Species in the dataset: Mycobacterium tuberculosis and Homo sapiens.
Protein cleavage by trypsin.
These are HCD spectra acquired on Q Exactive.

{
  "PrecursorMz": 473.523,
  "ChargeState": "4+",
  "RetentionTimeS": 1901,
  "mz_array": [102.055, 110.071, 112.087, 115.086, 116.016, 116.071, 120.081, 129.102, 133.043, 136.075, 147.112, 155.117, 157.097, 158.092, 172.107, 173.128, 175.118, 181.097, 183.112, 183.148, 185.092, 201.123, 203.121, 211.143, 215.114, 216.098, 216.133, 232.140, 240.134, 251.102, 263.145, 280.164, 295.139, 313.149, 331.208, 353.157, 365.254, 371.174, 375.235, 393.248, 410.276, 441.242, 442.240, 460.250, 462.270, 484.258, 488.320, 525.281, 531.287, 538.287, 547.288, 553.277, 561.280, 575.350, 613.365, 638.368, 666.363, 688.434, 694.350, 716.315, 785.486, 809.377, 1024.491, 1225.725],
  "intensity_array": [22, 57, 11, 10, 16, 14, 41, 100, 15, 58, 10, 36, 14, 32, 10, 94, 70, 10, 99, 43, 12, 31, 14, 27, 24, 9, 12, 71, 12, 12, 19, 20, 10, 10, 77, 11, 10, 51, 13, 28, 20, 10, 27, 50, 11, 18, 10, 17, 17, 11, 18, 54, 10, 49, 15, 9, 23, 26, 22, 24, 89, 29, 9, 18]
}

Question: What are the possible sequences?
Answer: LSINTHPSQKPLSITVR 0.99

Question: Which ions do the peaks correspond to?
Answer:
- y(1), 175.118
- y(3), 375.235
- y(4), 488.320
- y(5), 575.350
- y(6), 688.434
- y(7), 785.486
- y(7)^2, 393.248
- y(11), 1225.725
- y(11)^2, 613.365
- b(2), 201.123
- b(6), 666.363
- y(1)-NH3, 158.092
- b(2)-H2O, 183.112
- a(2), 173.128
- PSQ-H2O internal, 295.139
- PSQ internal, 313.149
- NTH internal, 353.157
- PSQK internal, 441.242
- immonium H, 110.071
- immonium R-NH3, 112.087

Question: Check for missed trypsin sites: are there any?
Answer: Zero.

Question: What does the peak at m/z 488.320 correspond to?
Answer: m/z 488.320 is labelled y(4), which refers to the last 4 residues (ITVR), charge 1+.